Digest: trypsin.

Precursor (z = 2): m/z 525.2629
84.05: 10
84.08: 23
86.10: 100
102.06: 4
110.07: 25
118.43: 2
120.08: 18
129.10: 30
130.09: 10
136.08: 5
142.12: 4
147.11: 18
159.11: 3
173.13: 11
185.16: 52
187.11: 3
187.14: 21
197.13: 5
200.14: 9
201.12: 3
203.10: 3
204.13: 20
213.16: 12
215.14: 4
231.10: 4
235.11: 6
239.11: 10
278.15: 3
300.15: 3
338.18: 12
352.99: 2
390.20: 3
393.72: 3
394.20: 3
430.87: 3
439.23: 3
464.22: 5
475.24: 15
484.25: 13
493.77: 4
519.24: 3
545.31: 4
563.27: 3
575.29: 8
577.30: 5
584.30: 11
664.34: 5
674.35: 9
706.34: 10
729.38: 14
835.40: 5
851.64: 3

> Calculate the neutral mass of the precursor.
1048.511 Da, found by subtracting 1.00728 from the m/z and multiplying the difference by 2.

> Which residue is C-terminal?
Lysine, written K.

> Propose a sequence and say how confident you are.
ITEELDAMK (0.99)

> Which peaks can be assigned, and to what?
imm(L/I) 86.10 | y1-H2O 129.10 | imm(K-NH3) 84.08 | a2 187.14 | y1 147.11 | imm(E-H2O) 84.05 | y1-NH3 130.09 | y6 706.34 | y5 577.30 | y7 835.40 | b2-H2O 197.13 | y4 464.22 | b2 215.14 | imm(E) 102.06 | y2 278.15 | internal LDA 300.15